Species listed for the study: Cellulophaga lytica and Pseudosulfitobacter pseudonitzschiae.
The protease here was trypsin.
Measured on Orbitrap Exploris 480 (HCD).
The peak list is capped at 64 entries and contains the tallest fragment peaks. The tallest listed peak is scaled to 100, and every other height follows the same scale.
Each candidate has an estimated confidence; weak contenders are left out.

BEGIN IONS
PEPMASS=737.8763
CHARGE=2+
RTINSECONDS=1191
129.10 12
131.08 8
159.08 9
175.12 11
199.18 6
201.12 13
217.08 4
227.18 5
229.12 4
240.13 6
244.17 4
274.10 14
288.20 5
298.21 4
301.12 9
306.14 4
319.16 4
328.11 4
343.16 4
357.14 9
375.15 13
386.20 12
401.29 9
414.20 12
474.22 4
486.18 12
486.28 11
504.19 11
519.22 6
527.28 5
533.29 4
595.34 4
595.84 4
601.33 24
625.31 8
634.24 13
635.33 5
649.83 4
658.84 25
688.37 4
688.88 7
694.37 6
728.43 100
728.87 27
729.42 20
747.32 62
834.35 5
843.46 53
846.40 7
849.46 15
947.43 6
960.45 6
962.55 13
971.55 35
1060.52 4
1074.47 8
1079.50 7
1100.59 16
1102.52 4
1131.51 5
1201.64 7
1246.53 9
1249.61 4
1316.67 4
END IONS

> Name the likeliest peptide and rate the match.
SADTEKDPTEILR
Match confidence: firm
Other contenders: none

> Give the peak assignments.
| m/z | ion |
|---|---|
| 175.12 | y1 |
| 288.20 | y2 |
| 401.29 | y3 |
| 728.43 | y6 |
| 843.46 | y7 |
| 971.55 | y8 |
| 486.28 | y8++ |
| 1100.59 | y9 |
| 1201.64 | y10 |
| 601.33 | y10++ |
| 1316.67 | y11 |
| 658.84 | y11++ |
| 694.37 | y12++ |
| 159.08 | b2 |
| 274.10 | b3 |
| 375.15 | b4 |
| 504.19 | b5 |
| 747.32 | b7 |
| 1074.47 | b10 |
| 649.83 | y11-H2O++ |
| 357.14 | b4-H2O |
| 486.18 | b5-H2O |
| 131.08 | a2 |
| 728.87 | precursor-H2O++ |
| 199.18 | internal IL-CO |
| 217.08 | internal DT |
| 227.18 | internal IL |
| 474.22 | internal DTEK |
Apparently also in the isolation window: DIDGNNVIDDNDR (2+), giving b2 229.12, y4 519.22, y5 634.24, y7 846.40, y10 1131.51, y11 1246.53